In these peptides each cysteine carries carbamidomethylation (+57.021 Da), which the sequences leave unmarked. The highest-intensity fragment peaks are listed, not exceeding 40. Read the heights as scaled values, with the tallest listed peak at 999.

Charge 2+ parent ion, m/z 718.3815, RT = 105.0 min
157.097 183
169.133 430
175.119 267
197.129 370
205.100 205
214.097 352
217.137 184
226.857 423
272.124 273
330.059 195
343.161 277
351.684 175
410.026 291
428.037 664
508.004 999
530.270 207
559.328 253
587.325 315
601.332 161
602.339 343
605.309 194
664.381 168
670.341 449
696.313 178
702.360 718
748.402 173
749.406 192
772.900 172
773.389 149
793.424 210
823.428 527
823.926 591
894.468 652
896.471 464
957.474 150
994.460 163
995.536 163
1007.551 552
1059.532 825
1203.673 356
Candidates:
1) TMPVITEVSGFVR [secure, 99%]
Chemical formula: C64H106N16O19S; Calculated mass: 1434.7541 Da; Precursor error: -3.9 ppm; Intensity explained: 20%; Cleavages seen: 6 of 12; Measured neutral mass: 1434.748 Da; Stretches of unproven order: T1-M2, P3-V4, V8-V12
Peak assignments: y1 at 175.119, a2 at 205.100, y11 2+ at 602.339, y6 at 664.381, y7 at 793.424, y8 at 894.468, y9 at 1007.551, y11 at 1203.673

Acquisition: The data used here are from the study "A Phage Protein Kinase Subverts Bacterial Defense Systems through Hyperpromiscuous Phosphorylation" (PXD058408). Sample from Escherichia coli. Conditions of this sample: material: cells. Protein digestion was performed with trypsin. The method of fragmentation was HCD.